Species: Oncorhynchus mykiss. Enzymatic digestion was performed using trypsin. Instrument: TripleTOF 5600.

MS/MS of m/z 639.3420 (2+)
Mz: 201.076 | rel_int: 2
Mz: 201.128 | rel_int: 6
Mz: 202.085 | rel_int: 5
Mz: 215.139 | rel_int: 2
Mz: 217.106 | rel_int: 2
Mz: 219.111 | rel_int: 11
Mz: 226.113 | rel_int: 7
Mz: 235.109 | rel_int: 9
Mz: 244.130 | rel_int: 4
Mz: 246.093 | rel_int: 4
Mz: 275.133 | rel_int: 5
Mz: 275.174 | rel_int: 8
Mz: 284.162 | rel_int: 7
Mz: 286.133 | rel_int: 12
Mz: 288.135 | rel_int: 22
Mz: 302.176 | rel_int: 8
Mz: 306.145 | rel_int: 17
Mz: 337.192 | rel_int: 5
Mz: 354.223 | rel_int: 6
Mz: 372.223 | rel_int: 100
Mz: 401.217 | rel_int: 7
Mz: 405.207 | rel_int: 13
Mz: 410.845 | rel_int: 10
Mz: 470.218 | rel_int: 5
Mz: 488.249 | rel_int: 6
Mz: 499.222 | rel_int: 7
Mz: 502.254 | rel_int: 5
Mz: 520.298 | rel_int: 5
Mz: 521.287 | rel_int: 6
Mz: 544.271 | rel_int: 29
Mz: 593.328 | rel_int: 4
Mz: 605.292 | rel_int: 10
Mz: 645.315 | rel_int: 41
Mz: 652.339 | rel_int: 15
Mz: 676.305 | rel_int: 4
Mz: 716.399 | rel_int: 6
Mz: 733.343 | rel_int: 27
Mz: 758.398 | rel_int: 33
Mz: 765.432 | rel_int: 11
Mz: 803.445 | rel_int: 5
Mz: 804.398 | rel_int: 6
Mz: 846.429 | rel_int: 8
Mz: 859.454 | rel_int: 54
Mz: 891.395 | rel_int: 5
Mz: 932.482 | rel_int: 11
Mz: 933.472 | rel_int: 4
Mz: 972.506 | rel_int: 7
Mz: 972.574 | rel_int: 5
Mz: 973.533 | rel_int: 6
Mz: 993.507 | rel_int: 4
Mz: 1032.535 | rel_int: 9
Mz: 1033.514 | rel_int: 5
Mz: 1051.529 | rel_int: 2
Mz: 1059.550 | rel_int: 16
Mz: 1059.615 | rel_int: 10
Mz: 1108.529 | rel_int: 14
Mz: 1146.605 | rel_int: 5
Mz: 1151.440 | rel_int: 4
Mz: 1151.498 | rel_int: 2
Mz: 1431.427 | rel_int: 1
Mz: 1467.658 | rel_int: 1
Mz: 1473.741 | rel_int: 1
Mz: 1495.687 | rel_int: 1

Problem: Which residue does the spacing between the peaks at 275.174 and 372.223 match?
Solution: The interval measures 97.049 and matches proline (P), residue mass 97.053.

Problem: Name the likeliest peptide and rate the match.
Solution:
1) AFSLTITGDPGAK 0.99

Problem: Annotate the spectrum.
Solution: internal LT (215.139), b2 (219.111), internal FS (235.109), y3 (275.174), b3-H2O (288.135), b3 (306.145), y4 (372.223), b4-H2O (401.217), y5-NH3 (470.218), y11-H2O^2 (521.287), y6 (544.271), y7 (645.315), b7-H2O (716.399), y8 (758.398), y9 (859.454), y11 (1059.550)

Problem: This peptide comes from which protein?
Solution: Complement C3 (c3, P98093), residues 556 to 568 (shared; other genes: 5).

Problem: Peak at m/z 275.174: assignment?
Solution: The ion observed at m/z 275.174 is y3. It represents the last 3 residues (GAK), charge 1+.

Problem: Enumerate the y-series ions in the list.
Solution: y3, y4, y6, y7, y8, y9 and y11.

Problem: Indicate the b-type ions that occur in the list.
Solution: b2 and b3.